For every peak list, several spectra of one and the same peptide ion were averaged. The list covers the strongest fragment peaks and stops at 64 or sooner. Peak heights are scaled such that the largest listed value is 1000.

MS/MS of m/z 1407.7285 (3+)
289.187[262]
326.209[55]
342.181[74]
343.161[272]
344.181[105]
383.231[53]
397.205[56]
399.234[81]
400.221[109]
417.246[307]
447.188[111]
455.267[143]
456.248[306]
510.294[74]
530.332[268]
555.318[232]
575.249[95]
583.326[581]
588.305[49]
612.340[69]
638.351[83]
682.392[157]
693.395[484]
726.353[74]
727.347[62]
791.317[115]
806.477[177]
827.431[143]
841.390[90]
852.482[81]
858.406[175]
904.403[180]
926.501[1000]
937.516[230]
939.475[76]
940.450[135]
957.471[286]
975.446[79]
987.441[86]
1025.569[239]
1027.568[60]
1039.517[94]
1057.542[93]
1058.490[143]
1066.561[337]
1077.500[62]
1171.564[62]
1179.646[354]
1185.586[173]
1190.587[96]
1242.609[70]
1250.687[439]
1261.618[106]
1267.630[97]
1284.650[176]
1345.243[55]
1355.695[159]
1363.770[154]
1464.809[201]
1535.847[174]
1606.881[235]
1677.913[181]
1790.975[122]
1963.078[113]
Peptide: DLNIVGMDVVEVAPAYDQSEITALAAATLALEMLYIQAAK (high)
PTMs: none; Formula: C188H306N44O61S2; Protein match: Agmatinase (speB, P60651); Taxon: Escherichia coli
Peak identities:
* 289.187 = y3
* 417.246 = y4
* 530.332 = y5
* 693.395 = y6
* 806.477 = y7
* 937.516 = y8
* 1066.561 = y9
* 1179.646 = y10
* 1250.687 = y11
* 1363.770 = y12
* 682.392 = y12++
* 1464.809 = y13
* 1535.847 = y14
* 1606.881 = y15
* 1677.913 = y16
* 1790.975 = y17
* 1963.078 = y19
* 343.161 = b3
* 456.248 = b4
* 555.318 = b5
* 612.340 = b6
* 858.406 = b8
* 957.471 = b9
* 1185.586 = b11
* 1284.650 = b12
* 1355.695 = b13
* 399.234 = y4-H2O
* 400.221 = y4-NH3
* 726.353 = b7-NH3
* 841.390 = b8-NH3
* 939.475 = b9-H2O
* 940.450 = b9-NH3
* 1039.517 = b10-NH3
* 1267.630 = b12-NH3
* 344.181 = internal EIT
* 397.205 = internal EVAP
* 447.188 = internal PAYD
* 575.249 = internal PAYDQ
* 727.347 = b7-NH3 M+1

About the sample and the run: Sample species: Escherichia coli. These are HCD spectra.